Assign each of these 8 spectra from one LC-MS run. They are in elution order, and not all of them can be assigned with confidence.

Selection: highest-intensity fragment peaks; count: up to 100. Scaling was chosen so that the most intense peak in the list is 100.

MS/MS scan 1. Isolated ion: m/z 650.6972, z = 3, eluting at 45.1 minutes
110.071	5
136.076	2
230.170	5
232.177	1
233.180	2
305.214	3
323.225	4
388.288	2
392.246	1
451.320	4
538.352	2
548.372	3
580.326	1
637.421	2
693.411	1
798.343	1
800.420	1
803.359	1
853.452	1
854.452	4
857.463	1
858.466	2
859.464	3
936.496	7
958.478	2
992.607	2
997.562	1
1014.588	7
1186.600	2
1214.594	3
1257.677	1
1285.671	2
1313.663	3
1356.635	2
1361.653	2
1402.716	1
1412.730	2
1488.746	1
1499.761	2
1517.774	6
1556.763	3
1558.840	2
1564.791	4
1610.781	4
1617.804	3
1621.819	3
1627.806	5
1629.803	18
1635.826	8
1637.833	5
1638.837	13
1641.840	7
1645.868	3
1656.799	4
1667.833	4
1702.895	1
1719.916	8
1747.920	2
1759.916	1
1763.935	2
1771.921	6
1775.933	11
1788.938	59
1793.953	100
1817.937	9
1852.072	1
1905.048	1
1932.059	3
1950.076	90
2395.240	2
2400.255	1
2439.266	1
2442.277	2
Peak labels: 1950.076 (prec), 451.320 (y1), 305.214 (cleaved tag), 1313.663 (b9), 1214.594 (b8), 1412.730 (b10), 538.352 (y2), 1285.671 (a9), 958.478 (b6), 1499.761 (b11), 1558.840 (y11), 1186.600 (a8), 637.421 (y3), 992.607 (y6), 392.246 (b1), 1257.677 (y8), 580.326 (b3), 693.411 (b4)
Shortlist: {"[TMTpro]-SSTIQDQQVVSK[TMTpro] with a sodium ion in place of a proton (+21.982 Da); the site is not settled": "possible"}
Precursor neutral mass: 1949.070 Da

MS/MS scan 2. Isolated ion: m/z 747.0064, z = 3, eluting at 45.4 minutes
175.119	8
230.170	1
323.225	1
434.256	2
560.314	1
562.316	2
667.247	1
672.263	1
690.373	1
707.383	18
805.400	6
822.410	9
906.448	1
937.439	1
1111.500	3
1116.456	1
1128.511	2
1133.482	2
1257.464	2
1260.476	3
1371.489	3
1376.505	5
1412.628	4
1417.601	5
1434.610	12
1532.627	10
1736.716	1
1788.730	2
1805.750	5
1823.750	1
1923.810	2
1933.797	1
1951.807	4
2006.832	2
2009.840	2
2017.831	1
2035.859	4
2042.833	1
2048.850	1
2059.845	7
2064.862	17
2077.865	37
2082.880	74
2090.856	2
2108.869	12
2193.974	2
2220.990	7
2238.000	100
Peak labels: 707.383 (y6), 1434.610 (y13), 1532.627 (b11), 822.410 (y7), 175.119 (y1), 805.400 (b4), 1805.750 (y16), 1417.601 (b10), 1951.807 (b15), 1111.500 (y10), 434.256 (b1), 1788.730 (y16-17), 562.316 (b2), 1128.511 (b7), 1923.810 (a15), 1933.797 (b15-18), 1823.750 (b14), 560.314 (y5), 906.448 (b5), 1736.716 (b13), 690.373 (b3), 937.439 (y8)
Shortlist: {"[TMTpro]-EQQDTAESSDDFGSQLR, carrying a sodium ion in place of a proton (+21.982 Da) at an undetermined site": "probable"}
Precursor neutral mass: 2237.997 Da

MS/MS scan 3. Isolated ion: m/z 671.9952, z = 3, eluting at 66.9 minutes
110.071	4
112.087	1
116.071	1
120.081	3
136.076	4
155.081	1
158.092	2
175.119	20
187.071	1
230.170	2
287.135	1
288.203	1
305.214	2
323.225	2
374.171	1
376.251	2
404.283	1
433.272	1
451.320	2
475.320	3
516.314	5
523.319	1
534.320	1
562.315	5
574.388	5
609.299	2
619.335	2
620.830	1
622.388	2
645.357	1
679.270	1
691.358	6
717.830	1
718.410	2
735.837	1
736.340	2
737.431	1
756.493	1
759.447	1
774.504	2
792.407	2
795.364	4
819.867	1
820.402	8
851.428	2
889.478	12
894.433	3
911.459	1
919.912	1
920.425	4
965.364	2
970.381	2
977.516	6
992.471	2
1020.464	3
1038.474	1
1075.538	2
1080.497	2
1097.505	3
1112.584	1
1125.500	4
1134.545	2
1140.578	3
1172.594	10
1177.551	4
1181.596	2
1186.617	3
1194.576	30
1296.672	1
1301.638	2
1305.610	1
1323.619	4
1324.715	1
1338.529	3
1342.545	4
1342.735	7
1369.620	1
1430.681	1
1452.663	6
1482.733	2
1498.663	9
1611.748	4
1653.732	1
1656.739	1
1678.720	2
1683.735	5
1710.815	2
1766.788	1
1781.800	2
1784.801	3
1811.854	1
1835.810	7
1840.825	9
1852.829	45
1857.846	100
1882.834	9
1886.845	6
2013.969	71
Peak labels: 2013.969 (prec), 1194.576 (y10), 175.119 (y1), 889.478 (y7), 1498.663 (b11), 820.402 (b5), 1452.663 (y12), 691.358 (b4), 562.315 (b3), 516.314 (y4), 1323.619 (y11), 1177.551 (y10-17), 1125.500 (b8), 1611.748 (b12), 1097.505 (a8), 120.081 (Imm-F), 1710.815 (b13), 376.251 (b1), 158.092 (y1-17), 792.407 (a5), 305.214 (cleaved tag), 1080.497 (y9-17), 374.171 (int PFE), 112.087 (Imm-R-17), 819.867 (y14^2), 1305.610 (y11-18), 645.357 (y5), 534.320 (a3), 287.135 (y2-17), 1369.620 (b10), 717.830 (y12-18^2), 433.272 (b2), 679.270 (int PGE[Cation:Na]PFE)
Shortlist: {"[TMTpro]-AGEEEPGEPFEIVER, carrying a sodium ion in place of a proton (+21.982 Da) at an undetermined site": "probable"}
Precursor neutral mass: 2012.964 Da

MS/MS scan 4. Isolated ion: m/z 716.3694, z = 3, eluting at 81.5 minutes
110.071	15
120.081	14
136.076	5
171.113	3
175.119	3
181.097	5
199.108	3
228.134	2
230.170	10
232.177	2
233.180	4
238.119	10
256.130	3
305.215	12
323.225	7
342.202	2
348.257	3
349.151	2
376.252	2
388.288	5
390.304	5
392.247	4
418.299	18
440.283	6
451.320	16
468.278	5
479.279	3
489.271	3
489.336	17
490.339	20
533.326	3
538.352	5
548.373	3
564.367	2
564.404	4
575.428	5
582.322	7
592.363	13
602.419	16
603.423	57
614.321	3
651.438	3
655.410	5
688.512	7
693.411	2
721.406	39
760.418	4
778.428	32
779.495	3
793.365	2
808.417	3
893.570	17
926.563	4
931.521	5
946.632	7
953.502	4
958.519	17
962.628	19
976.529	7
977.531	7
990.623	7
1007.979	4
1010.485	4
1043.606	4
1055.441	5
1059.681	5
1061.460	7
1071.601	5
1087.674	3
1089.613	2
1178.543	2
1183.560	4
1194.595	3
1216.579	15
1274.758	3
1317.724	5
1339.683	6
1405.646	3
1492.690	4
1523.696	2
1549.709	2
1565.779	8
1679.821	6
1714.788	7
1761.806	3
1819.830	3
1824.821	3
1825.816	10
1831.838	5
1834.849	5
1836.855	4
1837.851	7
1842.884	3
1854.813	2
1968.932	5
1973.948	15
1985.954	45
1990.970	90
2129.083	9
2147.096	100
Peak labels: 2147.096 (prec), 451.320 (y1), 1216.579 (b8), 120.081 (Imm-F), 305.215 (cleaved tag), 1565.779 (y11), 582.322 (b2), 1339.683 (y9), 440.283 (a1), 1679.821 (y12), 136.076 (Imm-Y), 468.278 (b1), 931.521 (y5), 655.410 (y3), 1492.690 (b10), 808.417 (b4), 1549.709 (b11)
Shortlist: {"[TMTpro]-YNPEGTIDFEGFK[TMTpro] with a sodium ion in place of a proton (+21.982 Da); the site is not settled": "possible"}
Precursor neutral mass: 2146.086 Da

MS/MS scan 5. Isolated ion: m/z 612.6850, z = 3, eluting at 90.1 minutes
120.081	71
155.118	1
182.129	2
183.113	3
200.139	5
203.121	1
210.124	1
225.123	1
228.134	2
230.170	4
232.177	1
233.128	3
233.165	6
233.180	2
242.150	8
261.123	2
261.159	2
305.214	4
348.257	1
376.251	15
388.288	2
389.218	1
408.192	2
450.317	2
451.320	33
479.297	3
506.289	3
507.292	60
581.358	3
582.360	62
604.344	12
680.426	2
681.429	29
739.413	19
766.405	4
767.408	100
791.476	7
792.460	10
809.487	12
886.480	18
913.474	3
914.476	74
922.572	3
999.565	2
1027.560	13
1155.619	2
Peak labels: 767.408 (b4), 914.476 (b5), 120.081 (Imm-F), 582.360 (y2), 507.292 (b2), 451.320 (y1), 681.429 (y3), 739.413 (a4), 886.480 (a5), 376.251 (b1), 1027.560 (b6), 604.344 (b3), 809.487 (y4), 792.460 (y4-17), 242.150 (int IQ), 791.476 (y4-18), 233.165 (int FI-28), 200.139 (int QV-28), 305.214 (cleaved tag), 233.128 (int PY-28), 479.297 (a2), 922.572 (y5), 261.123 (int PY), 261.159 (int FI), 1155.619 (b7), 999.565 (a6), 408.192 (int PYF), 228.134 (int QV), 348.257 (a1), 389.218 (int FIQ)
Shortlist: {"[TMTpro]-AMPYFIQVMK[TMTpro]": "confident"}
Cleavages seen: 9 of 9
Precursor neutral mass: 1835.033 Da
Cleavage: one end was not made by the enzyme

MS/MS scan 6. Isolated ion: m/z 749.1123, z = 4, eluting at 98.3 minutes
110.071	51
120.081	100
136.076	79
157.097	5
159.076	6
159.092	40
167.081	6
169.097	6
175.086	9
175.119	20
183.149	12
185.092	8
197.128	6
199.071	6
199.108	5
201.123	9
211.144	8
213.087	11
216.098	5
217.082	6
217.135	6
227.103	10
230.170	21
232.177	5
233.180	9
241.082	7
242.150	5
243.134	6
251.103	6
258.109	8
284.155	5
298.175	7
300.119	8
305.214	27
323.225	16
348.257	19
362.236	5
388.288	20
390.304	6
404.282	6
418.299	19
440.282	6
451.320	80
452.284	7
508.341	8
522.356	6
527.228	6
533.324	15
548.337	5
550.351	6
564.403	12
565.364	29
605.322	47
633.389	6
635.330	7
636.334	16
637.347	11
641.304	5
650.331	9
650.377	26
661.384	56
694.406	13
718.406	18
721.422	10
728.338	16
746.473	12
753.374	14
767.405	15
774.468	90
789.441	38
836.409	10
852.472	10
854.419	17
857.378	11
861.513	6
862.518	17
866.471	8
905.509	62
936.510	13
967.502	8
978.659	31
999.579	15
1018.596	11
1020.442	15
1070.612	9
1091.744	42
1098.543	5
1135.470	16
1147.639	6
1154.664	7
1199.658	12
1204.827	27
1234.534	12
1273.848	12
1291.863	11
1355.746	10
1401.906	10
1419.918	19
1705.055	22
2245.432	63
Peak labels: 120.081 (Imm-F), 136.076 (Imm-Y), 605.322 (b3), 159.092 (Imm-W), 789.441 (b5), 305.214 (cleaved tag), 175.119 (y1), 718.406 (b4), 1135.470 (y8), 728.338 (y5), 1020.442 (y7), 936.510 (b6), 1234.534 (y9), 857.378 (y6), 300.119 (int SPD), 298.175 (int PLS), 527.228 (int PDWQ), 641.304 (y4), 362.236 (b1)
Shortlist: {"[TMTpro]-GQDLAFPLSPDWQVDYESYTW[Oxidation]R": "likely"}
Precursor neutral mass: 2992.420 Da

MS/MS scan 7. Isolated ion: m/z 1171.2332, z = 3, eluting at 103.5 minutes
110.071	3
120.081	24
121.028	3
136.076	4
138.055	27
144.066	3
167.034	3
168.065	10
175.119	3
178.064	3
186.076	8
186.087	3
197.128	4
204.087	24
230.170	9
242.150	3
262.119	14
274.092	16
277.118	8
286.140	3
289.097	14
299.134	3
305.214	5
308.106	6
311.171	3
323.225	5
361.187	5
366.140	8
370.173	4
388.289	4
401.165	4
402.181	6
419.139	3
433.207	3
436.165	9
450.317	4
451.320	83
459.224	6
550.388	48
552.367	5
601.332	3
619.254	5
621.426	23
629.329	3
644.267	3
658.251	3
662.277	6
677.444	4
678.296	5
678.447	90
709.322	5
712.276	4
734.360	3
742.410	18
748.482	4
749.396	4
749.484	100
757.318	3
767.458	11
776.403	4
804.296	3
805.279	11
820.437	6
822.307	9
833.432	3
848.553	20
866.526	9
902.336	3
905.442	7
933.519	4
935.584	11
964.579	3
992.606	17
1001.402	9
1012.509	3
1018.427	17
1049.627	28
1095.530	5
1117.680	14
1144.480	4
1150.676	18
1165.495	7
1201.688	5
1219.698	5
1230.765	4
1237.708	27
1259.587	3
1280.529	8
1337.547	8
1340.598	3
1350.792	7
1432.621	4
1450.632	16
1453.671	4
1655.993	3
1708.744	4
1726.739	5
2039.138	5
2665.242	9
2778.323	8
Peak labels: 749.484 (y5), 678.447 (y4), 451.320 (y1), 550.388 (y2), 1049.627 (y9), 1237.708 (y11), 120.081 (Imm-F), 621.426 (y3), 848.553 (y6), 1150.676 (y10), 992.606 (y8), 1018.427 (b9), 1450.632 (b13), 289.097 (int C[Carbamidomethyl]Q), 262.119 (b2), 805.279 (b7-17), 935.584 (y7), 1001.402 (b9-17), 822.307 (b7), 436.165 (int FC[Carbamidomethyl]Q), 277.118 (int FE), 1337.547 (b12), 1280.529 (b11), 1350.792 (y12), 1165.495 (b10), 459.224 (int PVFD), 308.106 (int FC[Carbamidomethyl]), 662.277 (b6), 402.181 (int C[Carbamidomethyl]QL), 305.214 (cleaved tag), 361.187 (b3), 1219.698 (y11-18), 1726.739 (b15), 197.128 (int PV), 1708.744 (b15-18), 1432.621 (b13-18), 401.165 (int VGED), 629.329 (int PVFDGL), 902.336 (b8-17), 433.207 (int FDGL), 242.150 (int QL), 644.267 (b6-18), 804.296 (b7-18), 286.140 (int VGE)
Shortlist: {"FNVGEDC[Carbamidomethyl]PVFDGLFEFC[Carbamidomethyl]QLSTGGSVAGAVK[TMTpro]": "confident"}
Cleavages seen: 22 of 29
Precursor neutral mass: 3510.678 Da

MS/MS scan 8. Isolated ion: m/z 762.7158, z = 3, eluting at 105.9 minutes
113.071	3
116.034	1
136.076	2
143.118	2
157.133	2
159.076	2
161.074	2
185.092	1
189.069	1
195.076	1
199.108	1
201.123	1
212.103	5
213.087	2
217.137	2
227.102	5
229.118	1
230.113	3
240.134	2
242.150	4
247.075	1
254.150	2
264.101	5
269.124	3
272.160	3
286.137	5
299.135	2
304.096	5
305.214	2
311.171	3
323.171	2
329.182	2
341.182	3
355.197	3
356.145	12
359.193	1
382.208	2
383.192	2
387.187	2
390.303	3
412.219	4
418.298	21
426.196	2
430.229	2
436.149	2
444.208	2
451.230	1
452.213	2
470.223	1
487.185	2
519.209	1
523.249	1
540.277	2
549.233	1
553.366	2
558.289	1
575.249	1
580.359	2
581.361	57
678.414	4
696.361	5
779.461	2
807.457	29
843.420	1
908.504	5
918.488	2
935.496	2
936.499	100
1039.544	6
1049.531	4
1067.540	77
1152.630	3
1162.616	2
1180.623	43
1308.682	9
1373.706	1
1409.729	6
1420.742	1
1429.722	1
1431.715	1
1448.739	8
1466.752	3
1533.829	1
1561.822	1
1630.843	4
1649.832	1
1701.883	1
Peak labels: 936.499 (b5), 1067.540 (b6), 581.361 (b2), 1180.623 (b7), 807.457 (b4), 418.298 (b1), 356.145 (int PEE), 1308.682 (b8), 1448.739 (b10-18), 1409.729 (b9), 1039.544 (a6), 264.101 (y2), 227.102 (int PE), 212.103 (int QT-18), 908.504 (a5), 304.096 (y3-17), 242.150 (int IQ), 678.414 (b3), 1049.531 (b6-18), 230.113 (int QT), 390.303 (a1), 1466.752 (b10), 1152.630 (a7), 272.160 (int TGI), 553.366 (a2), 387.187 (int SAID), 159.076 (int TG), 329.182 (int GISA), 161.074 (int GM-28), 918.488 (b5-18), 1162.616 (b7-18), 436.149 (y4), 254.150 (int TGI-18), 487.185 (int PEEM), 779.461 (a4), 136.076 (Imm-Y), 305.214 (cleaved tag), 189.069 (int GM), 229.118 (int ID), 549.233 (y5), 359.193 (int TGIS), 1561.822 (b11-18), 247.075 (y2-17), 201.123 (int IS), 519.209 (int YPEE), 116.034 (y1-17), 199.108 (int PE-28), 1649.832 (b12-17)
Shortlist: {"[TMTpro]-IYPEEMIQTGISAIDGMN": "confident"}
Cleavages seen: 13 of 17
Precursor neutral mass: 2285.126 Da
Cleavage: one end was not made by the enzyme

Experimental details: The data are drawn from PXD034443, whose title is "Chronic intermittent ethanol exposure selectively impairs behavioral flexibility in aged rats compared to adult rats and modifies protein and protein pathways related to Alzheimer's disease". Organism of origin: Rattus norvegicus. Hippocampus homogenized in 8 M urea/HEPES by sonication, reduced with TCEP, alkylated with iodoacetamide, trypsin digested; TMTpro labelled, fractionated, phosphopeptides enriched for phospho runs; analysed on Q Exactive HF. Sample conditions: material: hippocampus; time: young adult (8 weeks old at start); tmt mix: ethanol gavage and water gavage rats; fraction: 24. Cleaved with trypsin. The measurements were made on Q Exactive HF.